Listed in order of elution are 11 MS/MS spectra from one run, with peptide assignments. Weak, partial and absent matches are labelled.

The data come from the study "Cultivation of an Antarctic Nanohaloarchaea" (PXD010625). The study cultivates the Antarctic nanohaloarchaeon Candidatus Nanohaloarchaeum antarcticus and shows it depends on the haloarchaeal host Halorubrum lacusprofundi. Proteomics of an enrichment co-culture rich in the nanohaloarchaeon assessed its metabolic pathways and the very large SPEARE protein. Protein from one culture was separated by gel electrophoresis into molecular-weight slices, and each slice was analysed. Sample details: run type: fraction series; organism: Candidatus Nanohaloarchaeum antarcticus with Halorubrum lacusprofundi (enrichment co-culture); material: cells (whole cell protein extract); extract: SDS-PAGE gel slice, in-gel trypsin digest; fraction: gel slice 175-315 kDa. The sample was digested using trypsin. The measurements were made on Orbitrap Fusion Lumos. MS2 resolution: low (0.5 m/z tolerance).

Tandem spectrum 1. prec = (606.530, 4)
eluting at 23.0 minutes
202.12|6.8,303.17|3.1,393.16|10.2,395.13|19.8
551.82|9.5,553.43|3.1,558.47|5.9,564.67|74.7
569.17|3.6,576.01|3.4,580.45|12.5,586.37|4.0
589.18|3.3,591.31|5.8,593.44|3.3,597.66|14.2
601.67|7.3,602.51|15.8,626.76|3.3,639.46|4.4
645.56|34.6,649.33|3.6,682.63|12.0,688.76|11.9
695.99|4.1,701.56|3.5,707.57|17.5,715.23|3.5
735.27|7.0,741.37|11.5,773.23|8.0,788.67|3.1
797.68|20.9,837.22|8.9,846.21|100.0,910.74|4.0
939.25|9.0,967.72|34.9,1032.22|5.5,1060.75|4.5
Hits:
#1 SNTGEGGEPPERFGTEKEC[Carbamidomethyl]NVK at M+1, 90%
Formula: C99H156N30O39S | Cleavages seen: 8 of 21
Fragment ions: 649.33 -> y5, 797.68 -> y13++, 846.21 -> y14++, 564.67 -> y14+++, 910.74 -> y15++, 939.25 -> y16++, 967.72 -> y17++, 645.56 -> y17+++, 1060.75 -> y19++, 707.57 -> y19+++, 741.37 -> y20+++, 202.12 -> b2, 303.17 -> b3, 715.23 -> b8-NH3, 688.76 -> y18+++ or b19+++, 837.22 -> y14-H2O++ or y14-NH3++

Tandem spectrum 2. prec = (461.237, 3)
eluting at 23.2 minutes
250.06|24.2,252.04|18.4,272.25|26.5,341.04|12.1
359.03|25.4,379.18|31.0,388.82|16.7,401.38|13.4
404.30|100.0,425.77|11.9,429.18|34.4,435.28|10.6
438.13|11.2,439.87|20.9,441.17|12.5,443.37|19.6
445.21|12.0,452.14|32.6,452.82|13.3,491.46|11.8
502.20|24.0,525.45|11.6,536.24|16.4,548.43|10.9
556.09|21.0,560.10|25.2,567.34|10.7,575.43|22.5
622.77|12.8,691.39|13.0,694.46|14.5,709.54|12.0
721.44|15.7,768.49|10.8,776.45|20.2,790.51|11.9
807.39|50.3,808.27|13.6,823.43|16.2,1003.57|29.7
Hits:
#1 HGALPVPH[Carbamidomethyl]DEPR, 25%
#2 HGALPVPHD[Carbamidomethyl]EPR, 15%
Fragment ions for the first candidate: 272.25 -> y2, 401.38 -> y3, 807.39 -> y6, 404.30 -> y6++, 1003.57 -> y8, 502.20 -> y8++, 622.77 -> y11++, 379.18 -> b4, 575.43 -> b6, 491.46 -> b9++, 556.09 -> b10++, 808.27 -> y6 iso1

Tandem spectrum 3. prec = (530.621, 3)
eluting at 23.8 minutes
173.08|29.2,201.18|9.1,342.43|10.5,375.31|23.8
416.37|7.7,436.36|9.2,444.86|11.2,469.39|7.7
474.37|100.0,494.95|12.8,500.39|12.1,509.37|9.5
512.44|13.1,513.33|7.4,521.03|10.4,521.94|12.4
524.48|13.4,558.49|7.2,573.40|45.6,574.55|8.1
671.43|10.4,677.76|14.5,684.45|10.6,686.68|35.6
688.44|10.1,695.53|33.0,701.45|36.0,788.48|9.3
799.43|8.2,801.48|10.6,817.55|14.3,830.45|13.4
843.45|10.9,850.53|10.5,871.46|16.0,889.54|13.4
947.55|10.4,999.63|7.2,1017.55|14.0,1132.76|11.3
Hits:
#1 SIEKTD[Carbamidomethyl]GTQVVVTR, 40%
#2 SIE[Carbamidomethyl]KTDGTQVVVTR, 25%
#3 SIEK[Carbamidomethyl]TDGTQVVVTR, 10%
Fragment ions for the first candidate: 375.31 -> y3, 474.37 -> y4, 573.40 -> y5, 701.45 -> y6, 1132.76 -> y10, 695.53 -> y12++, 201.18 -> b2, 788.48 -> b7, 889.54 -> b8, 1017.55 -> b9, 509.37 -> b9++, 684.45 -> y6-NH3, 686.68 -> y12-H2O++, 871.46 -> b8-H2O, 436.36 -> b8-H2O++, 999.63 -> b9-H2O, 500.39 -> b9-H2O++, 574.55 -> y5 iso1

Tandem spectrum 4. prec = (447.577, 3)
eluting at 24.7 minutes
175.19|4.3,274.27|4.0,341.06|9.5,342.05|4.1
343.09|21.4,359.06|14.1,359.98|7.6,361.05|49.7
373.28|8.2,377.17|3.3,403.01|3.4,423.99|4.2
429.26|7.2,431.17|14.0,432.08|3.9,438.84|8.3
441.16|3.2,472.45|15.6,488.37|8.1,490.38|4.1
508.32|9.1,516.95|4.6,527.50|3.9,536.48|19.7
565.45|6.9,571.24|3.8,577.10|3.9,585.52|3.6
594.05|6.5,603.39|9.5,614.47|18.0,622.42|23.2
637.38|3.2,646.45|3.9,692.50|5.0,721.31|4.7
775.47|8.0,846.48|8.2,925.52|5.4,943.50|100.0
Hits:
#1 LGVKPAD[Carbamidomethyl]DDVVR, 60%
#2 LGVKPADD[Carbamidomethyl]DVVR, 15%
Fragment ions for the first candidate: 175.19 -> y1, 274.27 -> y2, 373.28 -> y3, 488.37 -> y4, 603.39 -> y5, 775.47 -> y6, 846.48 -> y7, 423.99 -> y7++, 943.50 -> y8, 472.45 -> y8++, 536.48 -> y9++, 614.47 -> y11++, 925.52 -> y8-H2O, 527.50 -> y9-H2O++, 361.05 -> b7-H2O++

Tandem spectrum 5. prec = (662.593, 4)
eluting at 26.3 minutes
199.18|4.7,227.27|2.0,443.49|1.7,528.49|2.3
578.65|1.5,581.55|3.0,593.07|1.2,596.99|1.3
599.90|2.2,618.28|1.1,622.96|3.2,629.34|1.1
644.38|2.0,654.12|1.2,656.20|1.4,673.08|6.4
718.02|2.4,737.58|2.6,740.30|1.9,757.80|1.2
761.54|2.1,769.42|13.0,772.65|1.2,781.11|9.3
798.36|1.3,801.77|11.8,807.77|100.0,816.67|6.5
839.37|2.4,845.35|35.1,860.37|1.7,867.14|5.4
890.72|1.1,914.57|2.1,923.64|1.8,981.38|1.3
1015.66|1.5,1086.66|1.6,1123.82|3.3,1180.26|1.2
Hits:
#1 LLDSTRDLTASEC[Carbamidomethyl]ETRPSTPIKR at M+1, 99%
Formula: C109H188N34O40S | Cleavages seen: 9 of 22
Fragment ions: 528.49 -> y9++, 673.08 -> y11++, 737.58 -> y12++, 781.11 -> y13++, 816.67 -> y14++, 867.14 -> y15++, 769.42 -> y20+++, 807.77 -> y21+++, 845.35 -> y22+++, 914.57 -> b8, 199.18 -> a2, 801.77 -> y21-H2O+++ or b7

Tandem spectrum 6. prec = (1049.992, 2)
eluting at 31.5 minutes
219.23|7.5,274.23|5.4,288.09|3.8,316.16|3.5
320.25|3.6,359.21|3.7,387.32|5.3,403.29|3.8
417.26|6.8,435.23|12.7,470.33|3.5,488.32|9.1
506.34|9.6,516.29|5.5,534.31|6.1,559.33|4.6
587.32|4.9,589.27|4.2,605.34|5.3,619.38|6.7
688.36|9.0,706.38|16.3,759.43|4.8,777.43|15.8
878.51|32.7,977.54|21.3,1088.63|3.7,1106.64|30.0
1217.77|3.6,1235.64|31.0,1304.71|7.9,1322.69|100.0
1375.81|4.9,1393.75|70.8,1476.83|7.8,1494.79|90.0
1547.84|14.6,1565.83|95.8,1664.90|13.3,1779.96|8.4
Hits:
#1 FATDVATASEQ[Deamidated]VTASSEEVR, 99%
Formula: C87H139N23O37 | Cleavages seen: 14 of 19
Fragment ions: 274.23 -> y2, 403.29 -> y3, 619.38 -> y5, 878.51 -> y8, 977.54 -> y9, 1106.64 -> y10, 1235.64 -> y11, 1322.69 -> y12, 1393.75 -> y13, 1494.79 -> y14, 1565.83 -> y15, 1664.90 -> y16, 1779.96 -> y17, 219.23 -> b2, 320.25 -> b3, 435.23 -> b4, 534.31 -> b5, 605.34 -> b6, 1088.63 -> y10-H2O, 1217.77 -> y11-H2O, 1476.83 -> y14-H2O, 1547.84 -> y15-H2O, 417.26 -> b4-H2O, 516.29 -> b5-H2O, 587.32 -> b6-H2O, 506.34 -> a5, 688.36 -> b7-H2O or y6-H2O, 706.38 -> y6 or b7, 777.43 -> y7 or b8

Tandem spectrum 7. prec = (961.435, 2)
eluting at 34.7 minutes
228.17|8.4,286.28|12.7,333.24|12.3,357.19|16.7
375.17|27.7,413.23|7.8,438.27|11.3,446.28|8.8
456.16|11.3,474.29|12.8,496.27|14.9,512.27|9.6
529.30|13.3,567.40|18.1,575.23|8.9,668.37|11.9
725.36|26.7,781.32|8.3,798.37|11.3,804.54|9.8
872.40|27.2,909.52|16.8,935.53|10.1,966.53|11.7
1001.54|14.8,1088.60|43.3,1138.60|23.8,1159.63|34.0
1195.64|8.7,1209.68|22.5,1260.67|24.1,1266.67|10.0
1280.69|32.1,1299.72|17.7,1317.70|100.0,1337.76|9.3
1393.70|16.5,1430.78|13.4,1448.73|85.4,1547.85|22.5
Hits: not identified

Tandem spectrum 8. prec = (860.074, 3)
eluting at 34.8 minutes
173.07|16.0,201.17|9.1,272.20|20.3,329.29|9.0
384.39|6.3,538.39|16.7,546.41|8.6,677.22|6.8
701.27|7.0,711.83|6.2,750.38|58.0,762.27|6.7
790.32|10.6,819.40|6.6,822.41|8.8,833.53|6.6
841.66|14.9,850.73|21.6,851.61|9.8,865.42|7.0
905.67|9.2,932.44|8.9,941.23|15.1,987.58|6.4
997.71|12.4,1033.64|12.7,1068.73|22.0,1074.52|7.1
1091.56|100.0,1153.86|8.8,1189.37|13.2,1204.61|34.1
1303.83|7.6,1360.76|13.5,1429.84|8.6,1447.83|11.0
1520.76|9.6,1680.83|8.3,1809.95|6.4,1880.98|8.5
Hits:
#1 TVAGIAAIAEC[Carbamidomethyl]C[Carbamidomethyl]GVLPEDPDHEPR at M+1, 99%
Formula: C108H173N31O38S2 | Cleavages seen: 14 of 23
Fragment ions: 538.39 -> y4, 750.38 -> y6, 865.42 -> y7, 1091.56 -> y9, 546.41 -> y9++, 1204.61 -> y10, 1303.83 -> y11, 1360.76 -> y12, 1520.76 -> y13, 1680.83 -> y14, 1880.98 -> y16, 941.23 -> y16++, 997.71 -> y17++, 1068.73 -> y19++, 1189.37 -> y22++, 201.17 -> b2, 329.29 -> b4, 384.39 -> y3-NH3, 1074.52 -> y9-NH3, 173.07 -> a2, 272.20 -> y2 or b3, 905.67 -> y15++ or b18-H2O++, 1153.86 -> y21++ or b22++

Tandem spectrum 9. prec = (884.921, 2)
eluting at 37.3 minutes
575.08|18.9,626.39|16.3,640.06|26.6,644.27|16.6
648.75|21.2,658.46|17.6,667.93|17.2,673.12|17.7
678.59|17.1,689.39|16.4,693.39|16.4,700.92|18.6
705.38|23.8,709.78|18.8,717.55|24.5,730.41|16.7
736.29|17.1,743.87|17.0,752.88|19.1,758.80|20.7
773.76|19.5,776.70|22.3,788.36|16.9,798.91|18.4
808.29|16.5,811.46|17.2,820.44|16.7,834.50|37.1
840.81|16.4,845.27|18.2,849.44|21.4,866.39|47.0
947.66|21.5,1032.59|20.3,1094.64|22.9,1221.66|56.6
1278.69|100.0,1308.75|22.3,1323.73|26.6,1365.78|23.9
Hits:
#1 SASGTSPSFIETSE[Carbamidomethyl]GVR, 30%
#2 SASGTSPSFIE[Carbamidomethyl]TSEGVR, 10%
Fragment ions for the first candidate: 705.38 -> y6, 834.50 -> y7, 947.66 -> y8, 1094.64 -> y9, 1278.69 -> y11, 640.06 -> y11++, 1365.78 -> y12

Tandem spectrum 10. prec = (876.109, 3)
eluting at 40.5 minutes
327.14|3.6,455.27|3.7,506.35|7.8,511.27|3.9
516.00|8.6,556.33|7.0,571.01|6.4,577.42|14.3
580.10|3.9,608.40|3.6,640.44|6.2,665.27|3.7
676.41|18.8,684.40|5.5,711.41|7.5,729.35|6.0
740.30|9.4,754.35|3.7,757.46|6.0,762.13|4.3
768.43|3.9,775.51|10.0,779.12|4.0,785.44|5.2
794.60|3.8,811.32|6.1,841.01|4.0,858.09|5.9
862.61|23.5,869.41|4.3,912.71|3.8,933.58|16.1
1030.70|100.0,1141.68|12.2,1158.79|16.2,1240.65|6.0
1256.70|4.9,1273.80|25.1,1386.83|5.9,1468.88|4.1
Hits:
#1 IEGAN[Deamidated]ATAGPNDQLDQPASVVAFLAR, 45%
#2 IEGANATAGPN[Deamidated]DQLDQPASVVAFLAR, 25%
#3 IEGANATAGPNDQ[Deamidated]LDQPASVVAFLAR, 15%
Fragment ions for the first candidate: 506.35 -> y4, 577.42 -> y5, 676.41 -> y6, 775.51 -> y7, 862.61 -> y8, 933.58 -> y9, 1030.70 -> y10, 516.00 -> y10++, 1158.79 -> y11, 580.10 -> y11++, 1273.80 -> y12, 1386.83 -> y13, 729.35 -> b8, 1240.65 -> b13, 1141.68 -> y11-NH3, 1256.70 -> y12-NH3, 640.44 -> b7-H2O, 711.41 -> b8-H2O, 768.43 -> b9-H2O

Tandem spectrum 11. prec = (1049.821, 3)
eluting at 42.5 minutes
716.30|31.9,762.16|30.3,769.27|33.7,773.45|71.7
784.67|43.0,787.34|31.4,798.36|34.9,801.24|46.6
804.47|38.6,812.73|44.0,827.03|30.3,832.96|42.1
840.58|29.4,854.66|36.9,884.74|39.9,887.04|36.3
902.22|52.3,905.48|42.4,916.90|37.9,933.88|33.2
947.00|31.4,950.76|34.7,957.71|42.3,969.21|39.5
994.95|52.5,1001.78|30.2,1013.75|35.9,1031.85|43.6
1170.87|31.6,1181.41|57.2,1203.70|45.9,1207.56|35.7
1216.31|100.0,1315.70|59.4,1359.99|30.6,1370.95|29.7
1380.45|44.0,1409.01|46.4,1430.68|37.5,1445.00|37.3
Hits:
#1 GTTAGDDVATVTASFEH[Carbamidomethyl]DLSNVEGPAGTTNR, 25%
#2 GTTAGDDVATVTASFE[Carbamidomethyl]HDLSNVEGPAGTTNR, 5%
Fragment ions for the first candidate: 716.30 -> y7, 773.45 -> y8, 902.22 -> y9, 1315.70 -> y13, 1430.68 -> y14, 994.95 -> y18++, 1216.31 -> y23++, 1445.00 -> y28++, 916.90 -> b18++, 1370.95 -> b28-H2O++